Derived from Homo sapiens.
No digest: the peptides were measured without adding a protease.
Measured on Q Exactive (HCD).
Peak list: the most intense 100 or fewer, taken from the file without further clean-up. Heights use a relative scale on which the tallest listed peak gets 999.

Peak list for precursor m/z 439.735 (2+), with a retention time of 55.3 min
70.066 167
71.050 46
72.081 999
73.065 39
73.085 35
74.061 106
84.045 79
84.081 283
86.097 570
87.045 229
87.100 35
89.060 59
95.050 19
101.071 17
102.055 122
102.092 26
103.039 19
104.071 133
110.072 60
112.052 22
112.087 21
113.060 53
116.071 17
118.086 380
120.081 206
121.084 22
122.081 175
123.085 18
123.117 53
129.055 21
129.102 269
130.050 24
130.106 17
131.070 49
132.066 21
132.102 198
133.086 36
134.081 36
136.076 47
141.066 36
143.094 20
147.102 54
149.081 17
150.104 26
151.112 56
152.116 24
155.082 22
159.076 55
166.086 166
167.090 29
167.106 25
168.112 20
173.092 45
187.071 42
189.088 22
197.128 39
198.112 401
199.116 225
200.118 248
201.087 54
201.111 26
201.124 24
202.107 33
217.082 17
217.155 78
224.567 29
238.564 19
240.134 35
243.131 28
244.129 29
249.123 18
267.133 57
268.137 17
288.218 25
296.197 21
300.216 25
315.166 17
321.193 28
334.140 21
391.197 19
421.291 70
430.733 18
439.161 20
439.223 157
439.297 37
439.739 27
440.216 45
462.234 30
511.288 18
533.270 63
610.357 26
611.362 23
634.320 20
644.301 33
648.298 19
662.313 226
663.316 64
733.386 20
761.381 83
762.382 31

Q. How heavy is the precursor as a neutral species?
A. Multiplying (m/z − 1.00728) by 2 gives a neutral mass of 877.455 Da.

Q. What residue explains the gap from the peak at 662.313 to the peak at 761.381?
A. It works out to 99.068, which fits valine (V) (residue mass 99.068).

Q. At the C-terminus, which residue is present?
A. Residue: valine (V).

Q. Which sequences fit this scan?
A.
#1 KDFAAEVV (98%)

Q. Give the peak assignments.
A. y1 = 118.086 | y2 = 217.155 | b2 = 244.129 | b3 = 391.197 | b4 = 462.234 | b5 = 533.270 | b6 = 662.313 | b7 = 761.381 | b6-H2O = 644.301 | a6 = 634.320 | a7 = 733.386 | parent-H2O 2+ = 430.733 | internal DFA = 334.140 | V immonium = 72.081 | E-H2O immonium = 84.045 | K-NH3 immonium = 84.081 | E immonium = 102.055 | F immonium = 120.081 | V immonium iso1 = 73.085 | F immonium iso1 = 121.084 | b6 iso1 = 663.316 | b7 iso1 = 762.382

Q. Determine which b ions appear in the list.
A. b2, b3, b4, b5, b6 and b7.

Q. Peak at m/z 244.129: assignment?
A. m/z 244.129: b2, the first 2 residues (KD), charge 1+.

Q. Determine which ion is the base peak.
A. m/z 72.081 is due to V immonium, that is, the immonium ion of valine.